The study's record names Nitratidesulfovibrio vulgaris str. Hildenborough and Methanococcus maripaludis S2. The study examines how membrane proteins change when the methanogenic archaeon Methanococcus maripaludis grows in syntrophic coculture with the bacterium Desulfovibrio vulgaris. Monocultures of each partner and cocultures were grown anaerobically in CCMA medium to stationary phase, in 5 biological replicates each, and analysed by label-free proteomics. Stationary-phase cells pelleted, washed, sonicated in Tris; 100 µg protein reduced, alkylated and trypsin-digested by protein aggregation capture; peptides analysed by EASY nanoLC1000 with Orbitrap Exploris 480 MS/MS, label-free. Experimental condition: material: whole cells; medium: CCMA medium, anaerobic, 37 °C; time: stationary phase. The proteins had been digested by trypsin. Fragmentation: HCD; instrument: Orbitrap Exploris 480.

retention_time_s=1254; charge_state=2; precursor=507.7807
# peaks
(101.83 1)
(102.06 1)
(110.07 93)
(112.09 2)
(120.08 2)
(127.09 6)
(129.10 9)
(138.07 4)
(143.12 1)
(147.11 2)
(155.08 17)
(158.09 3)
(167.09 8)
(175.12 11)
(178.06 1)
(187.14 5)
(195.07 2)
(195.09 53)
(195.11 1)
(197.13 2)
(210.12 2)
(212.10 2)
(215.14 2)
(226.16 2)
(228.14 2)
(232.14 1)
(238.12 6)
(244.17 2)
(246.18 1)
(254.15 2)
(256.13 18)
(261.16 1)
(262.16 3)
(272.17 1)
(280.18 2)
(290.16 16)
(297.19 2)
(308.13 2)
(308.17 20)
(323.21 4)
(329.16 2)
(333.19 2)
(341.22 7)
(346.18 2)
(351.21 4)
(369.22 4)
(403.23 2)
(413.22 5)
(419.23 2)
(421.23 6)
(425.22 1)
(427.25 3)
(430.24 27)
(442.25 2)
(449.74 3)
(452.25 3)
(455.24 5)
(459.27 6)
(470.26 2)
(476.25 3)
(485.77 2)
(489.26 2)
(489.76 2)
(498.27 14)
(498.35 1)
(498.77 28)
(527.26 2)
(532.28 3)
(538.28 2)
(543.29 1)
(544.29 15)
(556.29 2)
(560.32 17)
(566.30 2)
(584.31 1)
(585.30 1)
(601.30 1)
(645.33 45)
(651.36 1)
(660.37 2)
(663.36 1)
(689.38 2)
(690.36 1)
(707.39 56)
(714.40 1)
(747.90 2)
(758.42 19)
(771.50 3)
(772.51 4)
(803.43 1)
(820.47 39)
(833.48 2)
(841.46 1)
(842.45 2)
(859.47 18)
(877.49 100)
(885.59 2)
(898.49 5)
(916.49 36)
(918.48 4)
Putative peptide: HGIFTLNGR, 99%
Error: +6.1 ppm; Share of listed intensity explained: 62%; Cleavages seen: 8 of 8; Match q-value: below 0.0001; From protein: Small ribosomal subunit protein uS4 (rpsD, Q72CF5); Location: 122-130; Precursor neutral mass: 1013.547 Da
Fragment ions:
877.49 y8
110.07 H immonium
707.39 y6
195.09 b2
820.47 y7
498.77 parent-18^2
430.24 y8-18^2
308.17 b3
560.32 y5
290.16 b3-18
175.12 y1
167.09 a2
459.27 y4
187.14 internal TL-28
455.24 b4
427.25 a4
476.25 internal FTLN
158.09 y1-17
346.18 y3
329.16 y3-17
120.08 F immonium
215.14 internal TL
197.13 internal TL-18
442.25 y4-17
280.18 a3
538.28 b5-18
556.29 b5
112.09 R-17 immonium
228.14 internal LN
689.38 y6-18
419.23 internal GIFT
543.29 y5-17
651.36 b6-18
690.36 y6-17
261.16 internal IF
232.14 y2